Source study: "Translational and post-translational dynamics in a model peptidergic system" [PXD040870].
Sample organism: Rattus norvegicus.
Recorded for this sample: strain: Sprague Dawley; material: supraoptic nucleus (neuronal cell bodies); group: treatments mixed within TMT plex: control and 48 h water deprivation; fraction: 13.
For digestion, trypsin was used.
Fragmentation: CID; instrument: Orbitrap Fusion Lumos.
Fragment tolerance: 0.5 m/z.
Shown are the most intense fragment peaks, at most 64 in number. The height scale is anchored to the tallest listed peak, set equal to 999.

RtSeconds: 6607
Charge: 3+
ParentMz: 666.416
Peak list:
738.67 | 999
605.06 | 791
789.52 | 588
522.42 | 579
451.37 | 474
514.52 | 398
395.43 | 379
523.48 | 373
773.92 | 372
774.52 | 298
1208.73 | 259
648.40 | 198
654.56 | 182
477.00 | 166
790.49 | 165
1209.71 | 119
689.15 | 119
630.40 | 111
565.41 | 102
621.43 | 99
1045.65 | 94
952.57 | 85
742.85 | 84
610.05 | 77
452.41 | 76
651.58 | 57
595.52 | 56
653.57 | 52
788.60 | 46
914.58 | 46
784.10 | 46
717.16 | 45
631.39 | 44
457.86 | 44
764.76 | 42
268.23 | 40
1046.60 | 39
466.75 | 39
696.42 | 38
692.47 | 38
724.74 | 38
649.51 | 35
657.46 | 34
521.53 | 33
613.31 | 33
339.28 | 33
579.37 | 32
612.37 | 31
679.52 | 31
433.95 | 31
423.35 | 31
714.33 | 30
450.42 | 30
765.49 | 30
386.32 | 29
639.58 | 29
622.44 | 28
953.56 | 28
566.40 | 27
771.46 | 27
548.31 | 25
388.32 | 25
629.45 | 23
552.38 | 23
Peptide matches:
1) (tmtpro)-LLVSAGSLYPAVAK(tmtpro) [99%]
PTMs: a TMTpro tag on the N-terminus and a TMTpro tag on K14
Molecular formula: C81[13C]14H159N17[15N]4O24
Calculated mass: 1996.2218 Da
Measured neutral mass: 1996.226 Da
Residues whose order the peaks leave open: L1-V3, S4-A5, G6-S7
Labelled peaks:
738.67: b12^2
605.06: b9^2
789.52: y5
522.42: y2
451.37: y1
514.52: b8-H2O^2
395.43: y5^2
773.92: b13^2
1208.73: b9
477.00: y6^2
689.15: b11^2
630.40: b3
621.43: y3
1045.65: b8
952.57: y6
452.41: y1 isotope
653.57: b10^2
788.60: b5
914.58: b7-H2O
631.39: b3 isotope
1046.60: b8 isotope
466.75: b7^2
692.47: y4
622.44: y3 isotope
953.56: y6 isotope